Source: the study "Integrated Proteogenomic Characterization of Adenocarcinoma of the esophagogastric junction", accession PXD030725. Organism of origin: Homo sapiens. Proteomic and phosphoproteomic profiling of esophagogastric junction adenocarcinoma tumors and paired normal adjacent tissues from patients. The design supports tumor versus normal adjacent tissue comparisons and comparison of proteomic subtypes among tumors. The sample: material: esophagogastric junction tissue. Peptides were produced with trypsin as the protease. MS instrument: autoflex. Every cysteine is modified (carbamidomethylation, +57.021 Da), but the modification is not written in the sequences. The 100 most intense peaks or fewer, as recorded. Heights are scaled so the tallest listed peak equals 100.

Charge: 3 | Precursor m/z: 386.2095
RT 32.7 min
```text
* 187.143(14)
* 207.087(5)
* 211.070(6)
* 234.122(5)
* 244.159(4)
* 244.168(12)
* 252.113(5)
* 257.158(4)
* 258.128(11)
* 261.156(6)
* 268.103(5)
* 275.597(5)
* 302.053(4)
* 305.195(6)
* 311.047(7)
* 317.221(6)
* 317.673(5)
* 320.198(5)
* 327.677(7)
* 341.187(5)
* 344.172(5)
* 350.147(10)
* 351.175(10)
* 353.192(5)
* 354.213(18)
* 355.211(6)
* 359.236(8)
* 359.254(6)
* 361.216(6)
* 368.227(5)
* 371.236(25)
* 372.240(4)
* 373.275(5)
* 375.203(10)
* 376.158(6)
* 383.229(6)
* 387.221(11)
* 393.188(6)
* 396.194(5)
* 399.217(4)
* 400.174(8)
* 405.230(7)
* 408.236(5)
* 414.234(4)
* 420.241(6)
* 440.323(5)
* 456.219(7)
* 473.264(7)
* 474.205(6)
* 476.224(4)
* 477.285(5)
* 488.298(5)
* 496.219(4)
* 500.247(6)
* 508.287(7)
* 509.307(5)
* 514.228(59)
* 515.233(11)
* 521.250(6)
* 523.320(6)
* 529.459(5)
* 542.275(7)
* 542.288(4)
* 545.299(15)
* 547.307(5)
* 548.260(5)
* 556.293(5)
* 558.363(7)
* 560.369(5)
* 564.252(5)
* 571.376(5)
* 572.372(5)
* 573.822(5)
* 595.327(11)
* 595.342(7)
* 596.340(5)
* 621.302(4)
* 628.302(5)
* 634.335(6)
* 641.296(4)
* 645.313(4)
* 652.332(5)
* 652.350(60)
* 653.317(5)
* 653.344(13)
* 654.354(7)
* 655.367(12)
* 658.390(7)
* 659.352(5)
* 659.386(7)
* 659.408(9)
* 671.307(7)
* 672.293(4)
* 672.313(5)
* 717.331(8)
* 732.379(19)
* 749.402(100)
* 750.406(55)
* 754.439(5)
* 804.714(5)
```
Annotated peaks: 371.236 y(3) +PVR, 508.287 y(4) +H, 595.327 y(5) +S, 652.350 y(6) +G, 749.402 y(7) +P, 375.203 y(7)(2+), 261.156 b(2) +IF, 408.236 b(3) +F, 257.158 y(2)-NH3, 354.213 y(3)-NH3, 634.335 y(6)-H2O, 317.673 y(6)-H2O(2+), 732.379 y(7)-NH3, 476.224 int. PGSHP, 372.240 y(3)+i, 750.406 y(7)+i
Candidates, best first:
* IFFPGSHPVR (99%)
Molecular formula: C56H81N15O12
Theoretical neutral mass: 1155.6189 Da
Precursor mass error: -10.6 ppm
Matched intensity: 37%
Cleavages seen: 6 of 9
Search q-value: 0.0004
Precursor neutral mass: 1155.607 Da
Residues the ladder does not order: I1-F2, P8-R10